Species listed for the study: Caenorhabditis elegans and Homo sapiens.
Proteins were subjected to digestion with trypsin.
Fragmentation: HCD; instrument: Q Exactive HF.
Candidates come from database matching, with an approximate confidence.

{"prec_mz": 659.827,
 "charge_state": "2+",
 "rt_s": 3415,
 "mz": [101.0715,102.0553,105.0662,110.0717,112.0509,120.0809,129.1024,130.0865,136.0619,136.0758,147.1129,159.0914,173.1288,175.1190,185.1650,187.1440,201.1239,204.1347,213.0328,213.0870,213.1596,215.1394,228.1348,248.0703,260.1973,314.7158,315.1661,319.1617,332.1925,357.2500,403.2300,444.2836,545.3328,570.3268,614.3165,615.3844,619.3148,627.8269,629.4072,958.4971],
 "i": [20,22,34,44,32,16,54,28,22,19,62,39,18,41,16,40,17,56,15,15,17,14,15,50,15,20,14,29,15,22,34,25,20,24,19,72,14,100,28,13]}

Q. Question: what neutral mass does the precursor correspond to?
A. First m/z − 1.00728, then × 2: 1317.639 Da.

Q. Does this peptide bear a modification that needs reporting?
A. Yep: carbamidomethylation on C2.

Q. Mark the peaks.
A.
147.1129: y1
204.1347: y2
319.1617: y3
545.3328: y5
958.4971: y9
248.0703: b2
129.1024: y1-18
130.0865: y1-17
101.0715: Q immonium

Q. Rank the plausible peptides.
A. SC(cam)LNNGQLIDGK (0.99)

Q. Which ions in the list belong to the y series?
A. y1, y2, y3, y5 and y9.

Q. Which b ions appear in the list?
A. b2.